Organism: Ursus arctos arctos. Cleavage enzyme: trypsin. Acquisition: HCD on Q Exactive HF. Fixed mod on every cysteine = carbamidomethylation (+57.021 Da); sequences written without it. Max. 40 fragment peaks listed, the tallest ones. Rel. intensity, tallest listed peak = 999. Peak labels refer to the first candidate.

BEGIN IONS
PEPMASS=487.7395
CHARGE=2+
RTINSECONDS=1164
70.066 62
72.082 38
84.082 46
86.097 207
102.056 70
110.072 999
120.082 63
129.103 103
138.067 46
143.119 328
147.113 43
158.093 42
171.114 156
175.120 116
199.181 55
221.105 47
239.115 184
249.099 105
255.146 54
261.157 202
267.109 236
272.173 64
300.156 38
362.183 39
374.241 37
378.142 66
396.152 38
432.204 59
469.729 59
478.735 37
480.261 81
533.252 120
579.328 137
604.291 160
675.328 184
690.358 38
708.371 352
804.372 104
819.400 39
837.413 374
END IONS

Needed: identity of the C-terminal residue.
Arginine [R].

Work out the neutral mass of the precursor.
From (m/z − 1.00728) × 2 we get 973.464 Da.

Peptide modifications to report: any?
None.

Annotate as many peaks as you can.
a2 = 143.12, L/I immonium = 86.10, y6 = 675.33, y5 = 604.29, b2 = 171.11, y4 = 533.25, y1 = 175.12, y7 = 804.37, E immonium = 102.06, y2 = 272.17, P immonium = 70.07, y3 = 432.20, y2-NH3 = 255.15, y1-NH3 = 158.09, b3 = 300.16, precursor-H2O++ = 478.74

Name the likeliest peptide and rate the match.
GLEAATCPR, high, 99%

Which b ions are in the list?
b2 and b3.

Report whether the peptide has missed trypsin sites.
No site was missed.

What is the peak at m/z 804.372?
m/z 804.372 is due to y7, that is, the last 7 residues (EAATCPR), charge 1+.